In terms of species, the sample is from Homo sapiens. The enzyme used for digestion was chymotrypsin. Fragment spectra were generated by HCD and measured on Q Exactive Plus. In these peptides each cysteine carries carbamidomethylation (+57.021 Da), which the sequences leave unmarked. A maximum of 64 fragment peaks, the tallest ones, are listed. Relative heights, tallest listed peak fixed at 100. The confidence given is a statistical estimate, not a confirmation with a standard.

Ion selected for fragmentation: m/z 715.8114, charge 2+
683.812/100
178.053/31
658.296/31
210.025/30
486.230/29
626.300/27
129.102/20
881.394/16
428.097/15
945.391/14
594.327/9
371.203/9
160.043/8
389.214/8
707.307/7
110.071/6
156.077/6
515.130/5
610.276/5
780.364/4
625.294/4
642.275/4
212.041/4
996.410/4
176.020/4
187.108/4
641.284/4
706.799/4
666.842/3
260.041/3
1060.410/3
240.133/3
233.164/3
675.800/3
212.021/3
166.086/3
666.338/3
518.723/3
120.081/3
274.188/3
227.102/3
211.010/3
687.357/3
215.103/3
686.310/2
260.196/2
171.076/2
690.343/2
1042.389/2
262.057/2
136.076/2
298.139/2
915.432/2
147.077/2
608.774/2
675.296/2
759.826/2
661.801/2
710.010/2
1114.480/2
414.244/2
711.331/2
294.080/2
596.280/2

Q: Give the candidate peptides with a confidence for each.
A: DVRDSM[+15.9949]CRQTF (0.99)

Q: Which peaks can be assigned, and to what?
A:
120.08	imm F
166.09	y1
187.11	a2
215.10	b2
371.20	b3
486.23	b4
518.72	b8^2+
626.30	y10-CH4SO^2+
658.30	y10^2+
683.81	p-CH4SO^2+
706.80	p-H2O^2+
711.33	y5
881.39	y7-CH4SO
945.39	y7
1060.41	y8

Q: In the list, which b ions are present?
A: b2, b3, b4 and b8.